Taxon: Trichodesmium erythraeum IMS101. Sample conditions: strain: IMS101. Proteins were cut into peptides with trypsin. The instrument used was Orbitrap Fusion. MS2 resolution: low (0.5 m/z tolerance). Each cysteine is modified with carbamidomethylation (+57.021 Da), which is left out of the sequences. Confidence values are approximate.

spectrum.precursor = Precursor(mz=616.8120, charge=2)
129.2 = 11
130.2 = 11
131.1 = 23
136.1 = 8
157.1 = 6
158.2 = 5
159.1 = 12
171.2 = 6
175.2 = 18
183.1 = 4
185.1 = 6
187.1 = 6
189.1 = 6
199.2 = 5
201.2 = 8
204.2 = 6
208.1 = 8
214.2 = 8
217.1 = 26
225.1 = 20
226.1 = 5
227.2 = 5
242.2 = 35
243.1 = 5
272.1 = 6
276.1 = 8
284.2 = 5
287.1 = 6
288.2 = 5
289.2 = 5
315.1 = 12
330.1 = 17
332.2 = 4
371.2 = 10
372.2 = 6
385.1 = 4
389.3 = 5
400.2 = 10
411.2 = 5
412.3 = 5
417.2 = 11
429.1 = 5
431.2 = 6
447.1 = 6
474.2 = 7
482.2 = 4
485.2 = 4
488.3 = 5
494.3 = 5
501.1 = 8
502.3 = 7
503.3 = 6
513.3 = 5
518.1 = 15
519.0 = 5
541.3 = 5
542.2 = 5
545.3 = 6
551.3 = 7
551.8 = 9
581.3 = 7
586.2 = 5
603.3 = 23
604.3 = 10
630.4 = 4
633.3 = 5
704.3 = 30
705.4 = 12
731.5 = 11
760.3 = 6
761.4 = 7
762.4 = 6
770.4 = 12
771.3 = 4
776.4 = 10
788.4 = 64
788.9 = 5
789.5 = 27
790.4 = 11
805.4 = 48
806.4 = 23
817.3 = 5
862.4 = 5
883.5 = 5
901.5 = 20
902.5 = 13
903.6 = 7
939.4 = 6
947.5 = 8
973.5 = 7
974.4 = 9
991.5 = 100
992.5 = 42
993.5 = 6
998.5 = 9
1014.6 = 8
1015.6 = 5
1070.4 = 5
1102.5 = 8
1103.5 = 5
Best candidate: LQWTTWQNR, 0.99
Chemical formula: C56H81N17O15
Mass error: -0.3 ppm
Intensity explained: 48%
Backbone bonds with an ion: 7 of 8
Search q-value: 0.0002
Source protein: tetrahydrofolate synthase (Tery_1603, Q115E2)
Species: Trichodesmium erythraeum
Observed mass: 1231.609 Da
Order taken from the database: L1-Q2
Ions assigned: 157.1 y1-H2O; 159.1 imm W; 175.2 y1; 214.2 a2; 225.1 b2-NH3; 242.2 b2; 272.1 y2-NH3; 289.2 y2; 400.2 a3 or y3-NH3; 411.2 b3-NH3; 417.2 y3; 586.2 y4-NH3; 603.3 y4; 604.3 y4 13C; 630.4 b5; 704.3 y5; 705.4 y5 13C; 788.4 a6 or y6-NH3; 805.4 y6; 806.4 y6 13C; 973.5 y7-H2O; 974.4 y7-NH3; 991.5 y7; 992.5 y7 13C; 1102.5 y8-NH3; 1103.5 y8-NH3 13C